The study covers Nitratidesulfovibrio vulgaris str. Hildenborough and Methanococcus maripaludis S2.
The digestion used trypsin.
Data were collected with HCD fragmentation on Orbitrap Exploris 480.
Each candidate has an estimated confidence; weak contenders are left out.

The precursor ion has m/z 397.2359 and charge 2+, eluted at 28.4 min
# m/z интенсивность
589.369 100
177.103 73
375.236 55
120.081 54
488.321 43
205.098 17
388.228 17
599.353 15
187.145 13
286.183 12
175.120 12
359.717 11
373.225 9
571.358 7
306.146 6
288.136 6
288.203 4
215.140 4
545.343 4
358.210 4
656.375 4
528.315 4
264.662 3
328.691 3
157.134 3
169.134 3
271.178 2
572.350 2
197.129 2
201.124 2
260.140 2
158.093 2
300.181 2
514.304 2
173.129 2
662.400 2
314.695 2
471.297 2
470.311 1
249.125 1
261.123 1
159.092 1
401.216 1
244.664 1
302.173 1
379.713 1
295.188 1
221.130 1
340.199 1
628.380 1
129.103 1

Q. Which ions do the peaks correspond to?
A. 175.12 = y1, 288.20 = y2, 375.24 = y3, 488.32 = y4, 244.66 = y4++, 589.37 = y5, 295.19 = y5++, 205.10 = b2, 306.15 = b3, 158.09 = y1-NH3, 271.18 = y2-NH3, 358.21 = y3-NH3, 470.31 = y4-H2O, 471.30 = y4-NH3, 571.36 = y5-H2O, 286.18 = y5-H2O++, 359.72 = y6-H2O++, 288.14 = b3-H2O, 401.22 = b4-H2O, 177.10 = a2, 388.23 = precursor-H2O++, 173.13 = int LS-CO, 187.15 = int TL-CO, 197.13 = int TL-H2O, 201.12 = int LS, 215.14 = int TL, 221.13 = int FT-CO, 249.13 = int FT, 302.17 = int TLS, 120.08 = imm F

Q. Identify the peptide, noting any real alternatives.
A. GFTLSLR
Confidence: 0.99

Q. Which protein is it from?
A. Ferrous iron transport protein A, putative (DVU_2572, Q728N1, Nitratidesulfovibrio vulgaris), residues 60 to 66.

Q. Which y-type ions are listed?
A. y1, y2, y3, y4 and y5.

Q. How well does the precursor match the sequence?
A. The deviation from the calculated m/z of 397.2320 is +9.9 ppm.